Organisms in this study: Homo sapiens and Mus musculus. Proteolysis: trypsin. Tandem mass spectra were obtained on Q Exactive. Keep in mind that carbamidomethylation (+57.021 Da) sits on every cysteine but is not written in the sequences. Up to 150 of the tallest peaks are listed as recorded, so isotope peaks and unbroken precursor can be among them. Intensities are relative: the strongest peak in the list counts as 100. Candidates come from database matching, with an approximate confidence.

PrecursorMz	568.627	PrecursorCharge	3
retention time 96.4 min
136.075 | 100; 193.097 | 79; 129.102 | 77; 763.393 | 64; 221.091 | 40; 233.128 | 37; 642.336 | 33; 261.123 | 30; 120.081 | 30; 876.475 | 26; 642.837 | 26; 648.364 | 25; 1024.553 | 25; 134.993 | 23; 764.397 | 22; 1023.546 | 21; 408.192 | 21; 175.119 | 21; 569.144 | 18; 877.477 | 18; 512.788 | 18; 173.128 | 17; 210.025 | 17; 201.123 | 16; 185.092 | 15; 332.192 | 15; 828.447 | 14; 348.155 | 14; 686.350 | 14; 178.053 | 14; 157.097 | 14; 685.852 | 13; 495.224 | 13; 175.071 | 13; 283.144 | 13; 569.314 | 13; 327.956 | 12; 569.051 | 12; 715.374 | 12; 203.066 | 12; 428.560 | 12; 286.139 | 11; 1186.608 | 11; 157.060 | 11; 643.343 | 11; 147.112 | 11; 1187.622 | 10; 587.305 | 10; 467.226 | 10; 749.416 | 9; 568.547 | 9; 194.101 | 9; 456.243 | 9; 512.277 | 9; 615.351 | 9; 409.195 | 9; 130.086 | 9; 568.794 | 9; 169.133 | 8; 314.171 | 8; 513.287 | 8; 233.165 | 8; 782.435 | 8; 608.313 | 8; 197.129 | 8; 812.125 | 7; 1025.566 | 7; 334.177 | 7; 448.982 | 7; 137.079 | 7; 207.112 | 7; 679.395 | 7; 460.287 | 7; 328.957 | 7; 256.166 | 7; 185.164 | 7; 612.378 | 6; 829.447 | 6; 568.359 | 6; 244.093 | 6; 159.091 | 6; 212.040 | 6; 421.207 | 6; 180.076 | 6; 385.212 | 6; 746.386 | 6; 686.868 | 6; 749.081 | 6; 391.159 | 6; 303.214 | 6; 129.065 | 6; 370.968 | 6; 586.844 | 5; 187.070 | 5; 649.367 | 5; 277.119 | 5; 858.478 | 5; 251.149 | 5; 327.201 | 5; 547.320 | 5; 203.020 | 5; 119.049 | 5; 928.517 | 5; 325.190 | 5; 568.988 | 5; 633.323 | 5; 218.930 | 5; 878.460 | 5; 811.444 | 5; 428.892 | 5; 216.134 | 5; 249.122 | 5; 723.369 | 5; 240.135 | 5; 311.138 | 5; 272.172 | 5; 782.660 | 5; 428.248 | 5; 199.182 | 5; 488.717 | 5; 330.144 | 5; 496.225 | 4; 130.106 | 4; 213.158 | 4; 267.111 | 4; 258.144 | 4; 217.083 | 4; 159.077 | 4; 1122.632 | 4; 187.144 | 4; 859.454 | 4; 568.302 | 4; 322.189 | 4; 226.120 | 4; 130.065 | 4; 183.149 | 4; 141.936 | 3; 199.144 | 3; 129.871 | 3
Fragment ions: 120.081 -> imm. F | 129.102 -> y1-H2O | 130.086 -> y1-NH3 | 136.075 -> imm. Y | 137.079 -> imm. Y isotope | 147.112 -> y1 | 193.097 -> a2 | 194.101 -> a2 isotope | 221.091 -> b2 | 258.144 -> y2-NH3 | 330.144 -> internal-SPY-H2O | 332.192 -> y3 | 334.177 -> b3 | 348.155 -> internal-SPY | 408.192 -> internal-PYF | 409.195 -> internal-PYF isotope | 421.207 -> b4 | 460.287 -> y4 | 495.224 -> internal-SPYF | 496.225 -> internal-SPYF isotope | 512.277 -> y9^2+ | 547.320 -> y5 | 633.323 -> y11-H2O^2+ | 642.336 -> y11^2+ | 642.837 -> y11^2+ isotope | 643.343 -> y11^2+ 2nd isotope | 648.364 -> y6 | 649.367 -> y6 isotope | 685.852 -> y12^2+ | 686.350 -> y12^2+ isotope | 763.393 -> y7 | 764.397 -> y7 isotope | 859.454 -> y8-NH3 | 876.475 -> y8 | 877.477 -> y8 isotope | 1023.546 -> y9 | 1024.553 -> y9 isotope | 1186.608 -> y10
Match: GYISPYFIN(+0.98)TSKGQK (confidence 0.99)
Chemical formula: C79H118N18O24
Calculated monoisotopic mass: 1702.8566 Da
Explained intensity: 49%